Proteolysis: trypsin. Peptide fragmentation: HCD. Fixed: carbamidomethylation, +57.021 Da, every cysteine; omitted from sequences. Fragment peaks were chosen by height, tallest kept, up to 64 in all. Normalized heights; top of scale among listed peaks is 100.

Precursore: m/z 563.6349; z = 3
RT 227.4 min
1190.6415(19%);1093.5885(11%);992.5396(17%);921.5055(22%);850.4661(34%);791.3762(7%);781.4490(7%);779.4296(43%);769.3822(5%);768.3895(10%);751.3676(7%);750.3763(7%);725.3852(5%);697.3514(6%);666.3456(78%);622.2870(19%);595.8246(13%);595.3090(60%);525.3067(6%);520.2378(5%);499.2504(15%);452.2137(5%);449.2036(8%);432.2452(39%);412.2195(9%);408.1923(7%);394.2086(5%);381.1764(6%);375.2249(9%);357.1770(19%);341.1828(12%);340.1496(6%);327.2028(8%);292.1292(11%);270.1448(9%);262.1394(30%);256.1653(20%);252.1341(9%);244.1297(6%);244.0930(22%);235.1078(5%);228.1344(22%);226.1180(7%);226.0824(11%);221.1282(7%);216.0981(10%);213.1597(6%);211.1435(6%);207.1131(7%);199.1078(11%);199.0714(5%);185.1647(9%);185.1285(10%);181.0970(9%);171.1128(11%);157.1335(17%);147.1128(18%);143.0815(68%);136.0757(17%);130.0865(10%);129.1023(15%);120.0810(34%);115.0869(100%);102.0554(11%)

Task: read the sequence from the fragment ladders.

Converting the precursor at m/z 563.6349 (3+) to neutral mass gives 1687.883 Da.

y ions: C-terminus first, starting mass water plus a proton (19.018):
y1 147.1128: +128.0950 = K
y2 262.1394: +115.0266 = D
y3 375.2249: +113.0855 = L/I
y4 432.2452: +57.0203 = G
y5 595.3090: +163.0638 = Y
y6 666.3456: +71.0366 = A
y7 779.4296: +113.0840 = L/I
y8 850.4661: +71.0365 = A
y9 921.5055: +71.0394 = A
y10 992.5396: +71.0341 = A
y11 1093.5885: +101.0489 = T
y12 1190.6415: +97.0530 = P
Last y ion to whole peptide (MH+): 498.25 = residues not identified by this step

Series: b; read from: N-terminus; start: a proton (1.007):
b(n) 143.0815: +142.0742 = a mass that would fit A + A
b(n) 256.1653: +113.0838 = L/I
b(n) 499.2504: +243.0851 = a gap that fits D + Q, or E + N, or G + W (order open)
b(n) 697.3514: +198.1010 = a gap that fits P + T (order open)
b(n) 768.3895: +71.0381 = A

These steps get as far as <142.0742>L<243.0851>PTAAALAYGLDK, leaving the gaps open. L = Leu or Ile.

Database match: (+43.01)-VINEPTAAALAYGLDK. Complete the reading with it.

(+43.01)-V accounts for the 142.0742 gap (calc. 142.074).
NE accounts for the 243.0851 gap (calc. 243.086).
The whole peptide comes to 1687.878 Da, against 1687.883 measured.

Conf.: 99%
Ion assignments: 102.0554 (Imm-E), 115.0869 (a1), 129.1023 (y1-H2O), 130.0865 (y1-NH3), 136.0757 (Imm-Y), 143.0815 (b1), 147.1128 (y1), 157.1335 (int(AL-CO)), 171.1128 (int(GL)), 181.0970 (int(PT-H2O)), 185.1285 (int(AL)), 199.1078 (int(PT)), 207.1131 (int(AY-CO)), 216.0981 (int(NE-CO)), 226.0824 (int(NE-H2O)), 228.1344 (int(IN)), 235.1078 (int(AY)), 244.0930 (int(NE)), 244.1297 (y2-H2O), 252.1341 (int(PTA-H2O)), 256.1653 (b2), 262.1394 (y2), 270.1448 (int(PTA)), 292.1292 (int(AYG)), 327.2028 (int(AAAL)), 341.1828 (int(PTAA)), 357.1770 (int(INE)), 375.2249 (y3), 412.2195 (int(PTAAA)), 432.2452 (y4), 449.2036 (int(YGLD)), 499.2504 (b4), 525.3067 (int(PTAAAL)), 595.3090 (y5), 595.8246 (y12++), 666.3456 (y6), 697.3514 (b6), 750.3763 (b7-H2O), 751.3676 (b7-NH3), 768.3895 (b7), 779.4296 (y7), 850.4661 (y8), 921.5055 (y9), 992.5396 (y10), 1093.5885 (y11), 1190.6415 (y12)